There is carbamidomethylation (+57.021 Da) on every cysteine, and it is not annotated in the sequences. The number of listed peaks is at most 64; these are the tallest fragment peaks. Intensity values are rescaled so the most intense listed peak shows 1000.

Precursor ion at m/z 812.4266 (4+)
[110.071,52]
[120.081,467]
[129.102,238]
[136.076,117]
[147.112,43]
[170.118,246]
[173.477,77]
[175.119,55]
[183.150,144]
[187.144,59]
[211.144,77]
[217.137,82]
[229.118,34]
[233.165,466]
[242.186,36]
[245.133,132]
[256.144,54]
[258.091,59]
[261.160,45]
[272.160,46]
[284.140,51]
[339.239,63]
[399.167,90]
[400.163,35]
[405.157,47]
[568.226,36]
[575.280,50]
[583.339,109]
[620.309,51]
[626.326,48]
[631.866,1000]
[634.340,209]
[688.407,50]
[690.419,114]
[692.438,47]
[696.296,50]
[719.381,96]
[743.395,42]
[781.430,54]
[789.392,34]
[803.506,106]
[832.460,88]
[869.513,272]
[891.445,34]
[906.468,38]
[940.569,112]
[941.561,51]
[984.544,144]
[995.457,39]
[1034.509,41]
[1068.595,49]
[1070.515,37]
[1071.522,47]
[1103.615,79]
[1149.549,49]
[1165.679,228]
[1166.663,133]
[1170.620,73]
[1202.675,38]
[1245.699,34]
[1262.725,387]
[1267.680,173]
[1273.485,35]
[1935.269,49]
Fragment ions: y1 +R = 175.119, y5 = 690.419, y6 +L = 803.506, y7 +H = 940.569, y9 +PQ = 1165.679, y9 2+ = 583.339, y10 +P = 1262.725, y10 2+ = 631.866, y11 2+ +I = 688.407, y13 2+ +AD = 781.430, b2 +FI = 261.160, y10-NH3 = 1245.699, a2 = 233.165, internal IP-CO = 183.150, internal IP = 211.144, internal DI = 229.118, internal LK = 242.186, internal PC = 258.091, internal PLK = 339.239, internal PCF = 405.157, internal PCFY = 568.226, internal PLKPCF = 743.395, imm(H) = 110.071, imm(F) = 120.081, imm(Y) = 136.076
Ranking:
#1 FIPLKPCFYQDFEADIPPQHLSLTK(hib)R	unlikely
Measured neutral mass: 3245.677 Da

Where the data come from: The biological source of the sample is Mus musculus. The digesting enzyme was trypsin. Mass spectrometer Q Exactive Plus, fragmentation HCD.